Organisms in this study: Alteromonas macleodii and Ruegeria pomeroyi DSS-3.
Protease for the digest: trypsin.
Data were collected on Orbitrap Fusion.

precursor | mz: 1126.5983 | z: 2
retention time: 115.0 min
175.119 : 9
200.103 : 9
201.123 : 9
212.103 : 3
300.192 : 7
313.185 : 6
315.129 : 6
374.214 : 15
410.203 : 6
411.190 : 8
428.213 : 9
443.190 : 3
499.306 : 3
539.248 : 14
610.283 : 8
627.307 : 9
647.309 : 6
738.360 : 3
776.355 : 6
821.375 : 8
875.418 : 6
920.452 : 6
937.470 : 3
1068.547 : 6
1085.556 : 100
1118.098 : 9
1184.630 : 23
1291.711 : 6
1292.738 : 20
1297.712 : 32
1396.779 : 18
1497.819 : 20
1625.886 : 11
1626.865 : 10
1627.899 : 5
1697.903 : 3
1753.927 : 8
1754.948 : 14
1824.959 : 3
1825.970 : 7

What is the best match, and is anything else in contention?
QALDAGAQTVLVPIVESADQAR, probability 99%

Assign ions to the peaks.
175.119 y1, 200.103 b2, 201.123 TV internal, 313.185 b3, 315.129 ADQ internal, 374.214 y3, 410.203 b4-H2O, 411.190 b4-NH3, 428.213 b4, 539.248 b6-NH3, 610.283 b7-NH3, 627.307 b7, 647.309 y6, 776.355 y7, 875.418 y8, 937.470 b10-H2O, 1085.556 y10, 1118.098 precursor-NH3++, 1184.630 y11, 1297.712 y12, 1396.779 y13, 1497.819 y14, 1625.886 y15, 1753.927 y17, 1824.959 y18

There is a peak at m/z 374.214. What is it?
For m/z 374.214, the assignment is y3: the last 3 residues (QAR), charge 1+.

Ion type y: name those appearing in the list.
y1, y3, y6, y7, y8, y10, y11, y12, y13, y14, y15, y17 and y18.

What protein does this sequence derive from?
Hydroxypyruvate/pyruvate aldolase (SPO3686, Q5LM78, Ruegeria pomeroyi), residues 84 to 105.

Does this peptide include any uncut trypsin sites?
It has none.